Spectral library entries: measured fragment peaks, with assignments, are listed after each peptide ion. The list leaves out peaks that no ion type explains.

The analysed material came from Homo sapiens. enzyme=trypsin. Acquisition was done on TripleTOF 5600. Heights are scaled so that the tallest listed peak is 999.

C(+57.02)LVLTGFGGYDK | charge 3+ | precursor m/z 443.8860
[245.116]=50 "y2-NH3"
[262.137]=253 "y2"
[274.118]=305 "b2"
[345.203]=38 "a3"
[373.190]=409 "b3"
[393.145]=45 "int. GGYD"
[414.177]=69 "y8-NH3++"
[425.185]=47 "int. FGGY"
[425.208]=100 "y3"
[482.228]=198 "y4"
[486.267]=99 "b4"
[539.239]=999 "y5"
[569.313]=55 "b5-H2O"
[587.328]=38 "b5"
[626.322]=47 "b6-H2O"
[644.349]=167 "b6"
[686.320]=134 "y6"
[743.341]=283 "y7"
Probability: 99%

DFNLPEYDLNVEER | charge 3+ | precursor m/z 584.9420
[86.097]=314 "imm(L/I)"
[235.105]=737 "a2"
[263.102]=580 "b2"
[304.168]=261 "y2"
[343.164]=261 "int. DLN"
[433.204]=580 "y3"
[462.238]=328 "a4"
[490.230]=471 "b4"
[532.277]=999 "y4"
[618.273]=261 "int. PEYDL"
[629.296]=476 "y5-NH3"
[632.286]=679 "y10++"
[646.307]=899 "y5"
[759.399]=880 "y6"
[857.396]=276 "y7-NH3"
[874.429]=476 "y7"
[994.434]=262 "b8"
[1037.469]=690 "y8"
[1166.533]=476 "y9"
Probability: 99%

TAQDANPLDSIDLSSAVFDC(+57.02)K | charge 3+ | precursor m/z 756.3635
[307.141]=999 "y2"
[316.151]=264 "int. LDS"
[422.170]=629 "y3"
[487.218]=288 "b5"
[569.247]=626 "y4"
[584.231]=353 "b6-NH3"
[601.261]=710 "b6"
[668.310]=397 "y5"
[698.317]=269 "b7"
[739.354]=617 "y6"
[913.423]=589 "y8"
[926.451]=364 "y17++"
[1013.460]=487 "b10"
[1108.552]=245 "b11-H2O"
[1141.516]=309 "y10"
[1241.591]=321 "b12"
[1456.682]=309 "y13"
Probability: 99%

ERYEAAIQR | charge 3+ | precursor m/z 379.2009
[86.098]=223 "imm(L/I)"
[102.056]=80 "a1"
[136.076]=259 "imm(Y)"
[175.120]=142 "y1"
[268.142]=230 "b2-H2O"
[269.126]=115 "b2-NH3"
[286.146]=180 "b2"
[303.180]=864 "y2"
[325.151]=71 "b5++"
[416.263]=999 "y3"
[421.213]=72 "a3"
[449.216]=101 "b3"
[487.307]=357 "y4"
[558.331]=135 "y5"
[578.256]=625 "b4"
[631.280]=247 "b5-H2O"
[649.298]=676 "b5"
[692.338]=98 "a6"
[702.329]=132 "b6-H2O"
[720.336]=347 "b6"
Probability: 99%

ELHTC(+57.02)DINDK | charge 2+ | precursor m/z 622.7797
[110.073]=497 "imm(H)"
[130.086]=227 "y1-NH3"
[147.114]=227 "y1"
[215.137]=455 "a2"
[262.140]=341 "y2"
[376.182]=341 "y3"
[380.193]=380 "b3"
[463.233]=152 "b4-H2O"
[481.237]=238 "b4"
[489.266]=286 "y4"
[493.213]=227 "y8-NH3++"
[501.727]=921 "y8++"
[549.264]=190 "y9-H2O++"
[587.267]=190 "y5-NH3"
[613.777]=997 "precursor-H2O++"
[738.291]=590 "b6-H2O"
[747.297]=172 "y6-NH3"
[756.293]=459 "b6"
[764.331]=465 "y6"
[865.371]=999 "y7"
[869.385]=341 "b7"
[983.434]=163 "b8"
Probability: 99%